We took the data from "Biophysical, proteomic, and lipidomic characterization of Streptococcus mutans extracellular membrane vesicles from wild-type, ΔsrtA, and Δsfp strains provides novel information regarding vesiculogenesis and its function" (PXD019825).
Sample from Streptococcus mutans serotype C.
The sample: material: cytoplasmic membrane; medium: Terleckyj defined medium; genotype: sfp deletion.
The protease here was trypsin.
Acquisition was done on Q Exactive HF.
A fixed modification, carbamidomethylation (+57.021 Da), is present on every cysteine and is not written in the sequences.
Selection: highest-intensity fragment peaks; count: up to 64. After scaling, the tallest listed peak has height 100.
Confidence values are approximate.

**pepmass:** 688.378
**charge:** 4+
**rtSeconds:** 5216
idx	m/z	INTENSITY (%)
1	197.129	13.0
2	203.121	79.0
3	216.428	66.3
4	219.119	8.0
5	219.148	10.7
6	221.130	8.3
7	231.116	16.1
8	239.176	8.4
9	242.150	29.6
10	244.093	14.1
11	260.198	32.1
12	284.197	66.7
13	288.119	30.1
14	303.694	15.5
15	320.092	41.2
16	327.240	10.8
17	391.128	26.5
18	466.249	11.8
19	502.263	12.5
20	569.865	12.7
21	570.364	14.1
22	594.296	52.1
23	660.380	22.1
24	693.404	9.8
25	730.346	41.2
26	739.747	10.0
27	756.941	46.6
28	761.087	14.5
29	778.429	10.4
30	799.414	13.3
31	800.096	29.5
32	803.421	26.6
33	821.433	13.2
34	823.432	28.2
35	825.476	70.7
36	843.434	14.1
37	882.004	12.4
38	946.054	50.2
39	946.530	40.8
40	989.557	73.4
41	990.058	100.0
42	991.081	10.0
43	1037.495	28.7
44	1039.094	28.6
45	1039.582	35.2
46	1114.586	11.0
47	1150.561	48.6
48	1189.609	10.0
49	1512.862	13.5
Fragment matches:
  260.198 y2 +IK
  569.865 y10^2
  1512.862 y14
  756.941 y14^2
  825.476 y15^2 +H
  882.004 y16^2 +I
  946.054 y18^2 +GA
  989.557 y19^2 +S
  1039.094 y20^2 +V
  761.087 y22^3 +GM(ox)
  799.414 y23^3 +D
  284.197 b3 +LGL
  1189.609 b24^2
  242.150 int. GLA
  244.093 int. ADG
  288.119 int. TAD
  320.092 int. DGM(ox)
  391.128 int. ADGM(ox)
  570.364 y10^2 iso1
  990.058 y19^2 iso1
Candidates, best first:
1. LGLADGM(ox)VSGAIHSTADTVRPALQIIK (strong)
Elemental formula: C119H204N34O38S
Matched intensity: 50%
Bond coverage: 12 of 26
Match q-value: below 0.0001
Protein's organism: Streptococcus mutans
Measured neutral mass: 2749.483 Da